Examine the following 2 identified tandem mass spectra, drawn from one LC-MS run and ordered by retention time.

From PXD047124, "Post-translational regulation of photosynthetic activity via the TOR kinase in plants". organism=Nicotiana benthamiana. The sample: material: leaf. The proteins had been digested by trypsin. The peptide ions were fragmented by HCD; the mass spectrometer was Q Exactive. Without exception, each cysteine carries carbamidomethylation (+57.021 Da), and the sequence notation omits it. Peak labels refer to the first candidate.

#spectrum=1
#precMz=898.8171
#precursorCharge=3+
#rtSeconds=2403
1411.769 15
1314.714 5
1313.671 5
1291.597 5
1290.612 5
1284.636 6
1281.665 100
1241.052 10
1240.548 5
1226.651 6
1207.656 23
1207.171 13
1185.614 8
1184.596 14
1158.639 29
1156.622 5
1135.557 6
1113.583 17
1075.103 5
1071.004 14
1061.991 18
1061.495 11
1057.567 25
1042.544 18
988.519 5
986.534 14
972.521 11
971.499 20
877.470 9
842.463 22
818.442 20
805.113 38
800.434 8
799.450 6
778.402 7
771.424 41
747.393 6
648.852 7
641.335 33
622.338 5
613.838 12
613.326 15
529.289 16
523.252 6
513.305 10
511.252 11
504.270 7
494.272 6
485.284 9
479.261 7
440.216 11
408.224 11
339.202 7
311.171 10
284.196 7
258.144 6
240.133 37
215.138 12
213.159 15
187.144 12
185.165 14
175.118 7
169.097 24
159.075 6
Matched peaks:
- 258.144: y2-H2O
- 504.270: y4
- 513.305: b6
- 747.393: b8
- 799.450: y7
- 800.434: b9-H2O
- 818.442: b9
- 986.534: b11
- 1057.567: b12
- 1156.622: b13
- 1314.714: b15
Leading candidate: LGVTAASFAPAAVSAAPAAAEAPVVVEEK [fairly confident, 90%]
Observed mass: 2693.429 Da
Stretches of unproven order: L1-A6, S7-F8, P10-A11, S14-A15, A16-A22, P23-V25, V26-K29

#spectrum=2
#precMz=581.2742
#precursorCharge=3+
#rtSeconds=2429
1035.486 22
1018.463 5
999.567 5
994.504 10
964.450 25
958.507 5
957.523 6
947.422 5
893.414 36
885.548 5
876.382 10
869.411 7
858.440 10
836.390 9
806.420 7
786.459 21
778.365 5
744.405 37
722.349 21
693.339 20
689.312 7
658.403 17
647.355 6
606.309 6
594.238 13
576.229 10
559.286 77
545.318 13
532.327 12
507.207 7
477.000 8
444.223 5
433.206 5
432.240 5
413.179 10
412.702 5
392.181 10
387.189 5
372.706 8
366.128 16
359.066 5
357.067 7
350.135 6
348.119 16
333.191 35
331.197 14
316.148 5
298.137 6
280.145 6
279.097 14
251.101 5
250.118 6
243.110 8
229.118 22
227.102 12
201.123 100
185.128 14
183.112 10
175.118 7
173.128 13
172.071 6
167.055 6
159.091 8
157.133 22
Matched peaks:
- 159.091: imm(W)
- 172.071: internal-GN
- 201.123: a2
- 227.102: internal-PE
- 229.118: b2
- 243.110: internal-AGN
- 251.101: internal-YD-CO
- 279.097: internal-YD
- 280.145: y4++
- 298.137: internal-DSI-H2O
- 316.148: internal-DSI
- 333.191: y2
- 348.119: internal-YDS-H2O
- 366.128: internal-YDS
- 387.189: internal-DSIA
- 392.181: b3
- 413.179: internal-PEW
- 444.223: y3-H2O
- 507.207: b4
- 559.286: y4
- 576.229: b5-H2O
- 594.238: b5
- 689.312: b6-H2O
- 722.349: y5
- 778.365: b7
- 836.390: y6
- 876.382: y7-NH3
- 893.414: y7
- 947.422: y8-NH3
- 964.450: y8
- 1018.463: y9-NH3
- 1035.486: y9
Leading candidate: DLYDSIAAGNYPEWK [confident, 99%]
Observed mass: 1740.801 Da
Stretches of unproven order: D1-L2, P12-E13, W14-K15
Apparently also in the isolation window: AIVSDFITSLSSSTPSK/3 at m/z 580.64, with b2 185.128, y3 331.197, y6 606.309, y7 693.339, y8 806.420, y10 994.504